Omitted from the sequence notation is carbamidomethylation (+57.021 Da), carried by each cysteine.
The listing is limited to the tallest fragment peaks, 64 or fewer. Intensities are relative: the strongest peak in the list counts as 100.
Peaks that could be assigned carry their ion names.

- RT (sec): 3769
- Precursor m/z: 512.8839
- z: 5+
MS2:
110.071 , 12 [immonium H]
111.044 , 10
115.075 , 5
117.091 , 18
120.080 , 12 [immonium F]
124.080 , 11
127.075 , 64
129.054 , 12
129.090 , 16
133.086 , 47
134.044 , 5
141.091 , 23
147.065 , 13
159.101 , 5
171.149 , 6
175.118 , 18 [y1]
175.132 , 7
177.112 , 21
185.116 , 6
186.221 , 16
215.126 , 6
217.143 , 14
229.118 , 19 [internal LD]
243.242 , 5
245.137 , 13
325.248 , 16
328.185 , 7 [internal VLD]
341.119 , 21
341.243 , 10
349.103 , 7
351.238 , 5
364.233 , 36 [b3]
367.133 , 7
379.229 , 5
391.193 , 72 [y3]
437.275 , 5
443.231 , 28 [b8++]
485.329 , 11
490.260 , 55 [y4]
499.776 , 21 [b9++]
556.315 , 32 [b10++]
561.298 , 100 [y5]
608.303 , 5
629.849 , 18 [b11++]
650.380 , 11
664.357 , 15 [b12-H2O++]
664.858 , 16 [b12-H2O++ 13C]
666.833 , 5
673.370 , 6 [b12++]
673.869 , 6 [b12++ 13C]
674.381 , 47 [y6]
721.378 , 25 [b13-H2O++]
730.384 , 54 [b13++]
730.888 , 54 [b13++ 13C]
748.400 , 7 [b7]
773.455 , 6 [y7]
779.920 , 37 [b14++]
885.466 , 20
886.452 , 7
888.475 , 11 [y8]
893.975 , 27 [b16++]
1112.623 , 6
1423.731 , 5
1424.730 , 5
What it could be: {"ILHPSEAHILFSNVLDVLAVSER via the M+1 peak": "90%"}
Share of listed intensity explained: 61%; Backbone bonds with an ion: 16 of 22; Protein match: Ephexin-1 (NGEF, Q8N5V2); Protein positions: 308-330; Observed mass: 2559.383 Da (M+1 peak); Order not shown by the fragments: I1-H3, P4-A7, S21-E22

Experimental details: The sample analysed here came from Homo sapiens. For digestion, trypsin was used. Precursors were fragmented using HCD.